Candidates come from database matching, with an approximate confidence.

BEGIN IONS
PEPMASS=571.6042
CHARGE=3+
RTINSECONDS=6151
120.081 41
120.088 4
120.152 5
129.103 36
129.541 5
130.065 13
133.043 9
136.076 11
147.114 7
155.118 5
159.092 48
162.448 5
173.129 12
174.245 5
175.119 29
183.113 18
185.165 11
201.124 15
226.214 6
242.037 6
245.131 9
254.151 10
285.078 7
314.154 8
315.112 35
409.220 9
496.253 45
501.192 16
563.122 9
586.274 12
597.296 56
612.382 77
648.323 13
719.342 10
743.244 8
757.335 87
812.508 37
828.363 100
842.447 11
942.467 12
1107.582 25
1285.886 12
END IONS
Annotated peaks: 828.363 y7 | 757.335 y6 | 597.296 y5 | 159.092 Imm-W | 496.253 y4 | 120.081 Imm-F | 315.112 internal PGC[+57.0215] | 175.119 y1 | 183.113 b2-H2O | 501.192 internal PGC[+57.0215]W | 201.124 b2 | 173.129 a2 | 586.274 b6 | 254.151 b3-H2O | 409.220 y3 | 133.043 Imm-C(cam)
Matches:
#1 LSAPGC[+57.0215]WLAC[+57.0215]TSFSR	very high
Modifications: carbamidomethylation on C6 and carbamidomethylation on C10 | Molecular formula: C74H113N21O22S2 | Calculated mass: 1711.7810 Da | Precursor mass error: +5.7 ppm | Bond coverage: 8 of 14 | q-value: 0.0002 | Protein: Proteolipid protein 2 (Plp2, Q9R1Q7) | Position in protein: 7-21 | Protein's organism: Mus musculus | Observed mass: 1711.791 Da | Order not shown by the fragments: L1-S2, A3-C6, W7-L8, F13-S14

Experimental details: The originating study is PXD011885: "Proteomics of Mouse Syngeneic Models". Taxon: Mus musculus. Recorded for this sample: strain: RENCA; tumor type: renal cancer; extract: membrane-enriched fraction. The enzyme used for digestion was trypsin. Precursors were fragmented using HCD; instrument: Q Exactive.